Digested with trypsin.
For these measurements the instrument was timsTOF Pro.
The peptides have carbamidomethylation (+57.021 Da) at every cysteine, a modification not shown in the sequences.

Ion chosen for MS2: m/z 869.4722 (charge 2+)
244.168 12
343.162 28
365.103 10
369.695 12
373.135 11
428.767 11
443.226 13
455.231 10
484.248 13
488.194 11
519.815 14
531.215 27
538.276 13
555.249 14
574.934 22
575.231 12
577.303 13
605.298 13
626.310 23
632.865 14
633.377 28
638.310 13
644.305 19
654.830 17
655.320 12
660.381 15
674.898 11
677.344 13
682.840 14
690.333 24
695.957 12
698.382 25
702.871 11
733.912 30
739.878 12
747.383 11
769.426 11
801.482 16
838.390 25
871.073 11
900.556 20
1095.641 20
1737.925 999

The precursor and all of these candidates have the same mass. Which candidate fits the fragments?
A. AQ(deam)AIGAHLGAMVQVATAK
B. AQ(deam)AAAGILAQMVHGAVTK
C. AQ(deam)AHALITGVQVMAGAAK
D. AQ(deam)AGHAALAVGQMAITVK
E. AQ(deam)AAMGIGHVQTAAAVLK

AQ(deam)AAMGIGHVQTAAAVLK, candidate E. Count of matched b and y ions: 2 for A, 4 for B, 2 for C, 2 for D and 13 for E.

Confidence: almost certain
Marked peaks: 801.482 -> y8, 900.556 -> y9 +V, 632.865 -> y13 2+, 698.382 -> y14 2+ +M, 733.912 -> y15 2+ +A, 769.426 -> y16 2+ +A, 343.162 -> b4, 531.215 -> b6 +MG, 644.305 -> b7 +I, 838.390 -> b9 +GH, 654.830 -> b14 2+, 690.333 -> b15 2+ +A, 739.878 -> b16 2+ +V, 1737.925 -> parent